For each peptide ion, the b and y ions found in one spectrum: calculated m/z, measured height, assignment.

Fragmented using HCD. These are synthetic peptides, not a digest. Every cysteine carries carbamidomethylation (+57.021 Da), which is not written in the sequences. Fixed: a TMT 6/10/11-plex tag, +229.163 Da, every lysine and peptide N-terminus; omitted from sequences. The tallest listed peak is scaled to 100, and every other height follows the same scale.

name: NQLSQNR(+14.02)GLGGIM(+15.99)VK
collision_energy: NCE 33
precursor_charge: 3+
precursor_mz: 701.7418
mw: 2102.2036
mz: [311.693, 344.213, 376.276, 472.272, 475.344, 542.807, 585.356, 622.380, 627.859, 652.390, 672.388, 684.881, 741.423, 759.935, 792.485, 800.446, 814.941, 816.477, 849.507, 864.475, 880.506, 914.489, 1019.612]
intensity: [8, 49, 81, 54, 54, 51, 52, 25, 25, 100, 32, 10, 35, 24, 8, 28, 19, 28, 36, 14, 14, 28, 17]
ann: ["y3^2", "b1", "y1", "b2", "y2", "b7^2", "b3", "y3", "b9^2", "y10^2", "b4", "b11^2", "b12^2", "y12^2", "y5", "b5", "b13^2", "y13^2", "y6", "b14^2", "y14^2", "b6", "y8"]

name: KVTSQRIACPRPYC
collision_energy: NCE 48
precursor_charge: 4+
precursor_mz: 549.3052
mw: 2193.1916
mz: [179.048, 294.218, 342.112, 343.752, 386.917, 394.276, 424.612, 437.792, 439.165, 448.291, 501.634, 501.821, 533.985, 579.872, 587.428, 692.318, 804.393, 852.349, 923.386, 1036.470]
intensity: [100, 26, 24, 17, 19, 28, 5, 23, 33, 13, 8, 27, 5, 8, 9, 32, 4, 10, 23, 9]
ann: ["y1", "b1^2", "y2", "b2^2", "b6^3", "b3^2", "b7^3", "b4^2", "y3", "b8^3", "b9^3", "b5^2", "b10^3", "b6^2", "b1", "y5", "y13^2", "y6", "y7", "y8"]

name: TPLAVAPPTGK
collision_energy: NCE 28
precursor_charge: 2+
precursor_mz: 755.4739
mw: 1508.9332
mz: [331.218, 364.729, 376.276, 433.297, 534.345, 541.355, 590.369, 612.392, 631.398, 711.460, 728.450, 782.497, 799.488, 898.556, 969.593, 1179.730]
intensity: [63, 8, 3, 5, 2, 8, 6, 21, 9, 29, 100, 42, 30, 8, 4, 16]
ann: ["b1", "y5^2", "y1", "y2", "y3", "b3", "y10^2", "b4", "y4", "b5", "y5", "b6", "y6", "y7", "y8", "y10"]

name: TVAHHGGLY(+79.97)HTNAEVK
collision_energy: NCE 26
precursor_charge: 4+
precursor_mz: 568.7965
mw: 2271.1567
mz: [376.276, 388.224, 416.735, 445.761, 461.557, 461.901, 475.344, 495.240, 501.323, 533.254, 545.601, 556.933, 591.287, 599.947, 604.387, 632.970, 638.382, 675.424, 691.832, 692.347, 720.858, 749.369, 789.467]
intensity: [57, 37, 16, 9, 9, 9, 58, 31, 10, 66, 83, 62, 7, 100, 35, 21, 61, 31, 27, 16, 13, 65, 19]
ann: ["y1", "b5^2", "b6^2", "y6^2", "b10^3", "y9^3", "y2", "b11^3", "b3", "b12^3", "y12^3", "b13^3", "y13^3", "b14^3", "y3", "b15^3", "b4", "y4", "b10^2", "y9^2", "y10^2", "y11^2", "y5"]

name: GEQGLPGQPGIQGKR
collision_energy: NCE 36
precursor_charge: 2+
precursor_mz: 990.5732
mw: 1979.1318
mz: [175.119, 287.192, 416.234, 492.811, 532.377, 544.293, 589.398, 601.314, 633.878, 690.420, 714.398, 717.457, 718.930, 782.960, 811.451, 847.481, 868.473, 887.562, 903.517, 984.615, 996.531, 1112.674, 1150.605, 1169.695, 1263.689, 1266.748, 1379.832, 1391.748, 1436.854, 1564.912, 1806.027]
intensity: [13, 5, 22, 4, 2, 20, 7, 52, 24, 3, 71, 6, 2, 5, 2, 2, 9, 3, 8, 43, 29, 3, 3, 8, 3, 100, 4, 3, 12, 7, 4]
ann: ["y1", "b1", "b2", "y7^2", "y2", "b3", "y3", "b4", "y10^2", "y11^2", "b5", "y4", "y12^2", "y13^2", "b6", "y14^2", "b7", "y6", "b14^2", "y7", "b8", "y8", "b10", "y9", "b11", "y10", "y11", "b12", "y12", "y13", "b14"]

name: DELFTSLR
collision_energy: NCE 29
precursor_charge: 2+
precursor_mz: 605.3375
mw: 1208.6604
mz: [175.119, 288.203, 345.197, 375.235, 474.240, 476.283, 587.324, 623.351, 734.392, 736.435, 835.440, 865.478, 922.472, 1035.556]
intensity: [100, 9, 39, 5, 33, 8, 42, 15, 32, 29, 28, 38, 37, 15]
ann: ["y1", "y2", "b1", "y3", "b2", "y4", "b3", "y5", "b4", "y6", "b5", "y7", "b6", "b7"]

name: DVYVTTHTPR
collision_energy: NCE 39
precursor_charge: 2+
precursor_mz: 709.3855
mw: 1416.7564
mz: [175.119, 272.172, 345.197, 444.266, 573.803, 607.329, 611.326, 706.397, 807.445, 908.493, 974.505, 1073.574]
intensity: [100, 36, 96, 35, 22, 64, 19, 36, 19, 21, 20, 29]
ann: ["y1", "y2", "b1", "b2", "b8^2", "b3", "y5", "b4", "b5", "b6", "y8", "y9"]

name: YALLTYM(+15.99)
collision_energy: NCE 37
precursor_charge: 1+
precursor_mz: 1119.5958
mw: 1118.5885
mz: [166.053, 329.117, 393.234, 464.271, 577.355, 690.439, 791.486, 954.550]
intensity: [4, 3, 46, 100, 98, 41, 20, 1]
ann: ["y1", "y2", "b1", "b2", "b3", "b4", "b5", "b6"]

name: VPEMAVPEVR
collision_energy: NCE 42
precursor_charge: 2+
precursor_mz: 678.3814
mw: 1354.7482
mz: [175.119, 274.187, 329.239, 426.291, 500.283, 555.334, 599.351, 670.388, 686.374, 757.412, 801.429, 856.480, 930.471, 1027.524, 1082.575, 1181.644]
intensity: [100, 88, 82, 3, 42, 24, 8, 13, 26, 35, 31, 13, 9, 80, 3, 6]
ann: ["y1", "y2", "b1", "b2", "y4", "b3", "y5", "y6", "b4", "b5", "y7", "b6", "y8", "y9", "b8", "b9"]

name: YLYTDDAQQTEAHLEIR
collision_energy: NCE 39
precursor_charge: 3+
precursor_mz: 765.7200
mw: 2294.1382
mz: [175.119, 288.203, 334.198, 369.716, 393.234, 417.246, 434.238, 506.318, 530.330, 667.389, 669.381, 738.426, 770.429, 867.468, 885.456, 968.516, 1000.482, 1071.520, 1096.575, 1199.578, 1224.633]
intensity: [25, 52, 14, 5, 39, 20, 6, 62, 30, 35, 72, 40, 21, 36, 33, 48, 100, 31, 25, 10, 7]
ann: ["y1", "y2", "y5^2", "y6^2", "b1", "y3", "y7^2", "b2", "y4", "y5", "b3", "y6", "b4", "y7", "b5", "y8", "b6", "b7", "y9", "b8", "y10"]